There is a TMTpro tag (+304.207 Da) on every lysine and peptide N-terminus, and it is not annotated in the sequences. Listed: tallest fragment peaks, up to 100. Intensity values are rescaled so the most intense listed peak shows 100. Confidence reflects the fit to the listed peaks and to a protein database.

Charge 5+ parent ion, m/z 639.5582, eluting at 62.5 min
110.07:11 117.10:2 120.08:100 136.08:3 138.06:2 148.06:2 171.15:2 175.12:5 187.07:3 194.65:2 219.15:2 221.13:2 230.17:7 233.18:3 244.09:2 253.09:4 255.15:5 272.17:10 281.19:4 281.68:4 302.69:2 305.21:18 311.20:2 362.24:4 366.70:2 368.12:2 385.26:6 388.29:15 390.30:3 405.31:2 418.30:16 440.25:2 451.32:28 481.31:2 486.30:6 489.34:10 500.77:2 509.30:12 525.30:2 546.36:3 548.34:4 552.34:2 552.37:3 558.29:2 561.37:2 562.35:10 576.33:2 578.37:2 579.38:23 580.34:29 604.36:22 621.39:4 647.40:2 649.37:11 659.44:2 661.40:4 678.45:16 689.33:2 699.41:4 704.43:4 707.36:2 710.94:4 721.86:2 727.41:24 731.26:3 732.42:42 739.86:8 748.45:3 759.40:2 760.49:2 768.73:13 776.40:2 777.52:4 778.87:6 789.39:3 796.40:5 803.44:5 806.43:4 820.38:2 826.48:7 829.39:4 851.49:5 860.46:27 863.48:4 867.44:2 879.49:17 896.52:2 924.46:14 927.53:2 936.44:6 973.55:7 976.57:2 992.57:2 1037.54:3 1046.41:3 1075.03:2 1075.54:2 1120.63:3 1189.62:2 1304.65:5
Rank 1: GFAFVTFDDHDTVDKIVVQK (near certain)
Chemical formula: C129[13C]21H232N28[15N]6O41
Precursor error: -3.0 ppm
Taxon: Homo sapiens
Observed mass: 3192.755 Da
Residues the ladder does not order: F7-D8, H10-D11, V13-D14
Identified fragments: 120.08 is F immonium, 580.34 is b3, 451.32 is y1, 727.41 is b4, 579.38 is y2, 305.21 is tag ion, 678.45 is y3, 768.73 is b15+++, 509.30 is b2, 110.07 is H immonium, 562.35 is y2-NH3, 826.48 is b5, 936.44 is b14++, 778.87 is b11++, 1304.65 is b9, 362.24 is b1, 253.09 is internal-DH, 548.34 is internal-DK, 281.68 is y2-NH3++, 699.41 is a4, 777.52 is y4, 829.39 is b12++, 806.43 is b16+++, 748.45 is internal-TVDK, 1189.62 is b8, 760.49 is y4-NH3, 647.40 is internal-VDK, 368.12 is internal-DDH, 561.37 is y2-H2O, 481.31 is a2, 927.53 is b6, 820.38 is b12-H2O++, 552.34 is a3

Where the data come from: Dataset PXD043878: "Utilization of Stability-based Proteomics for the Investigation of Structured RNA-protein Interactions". The specimen is from Homo sapiens. Recorded for this sample: strain: LNCaP; material: nuclear lysate. Proteolysis was carried out with trypsin. Setup: Orbitrap Exploris 480, HCD.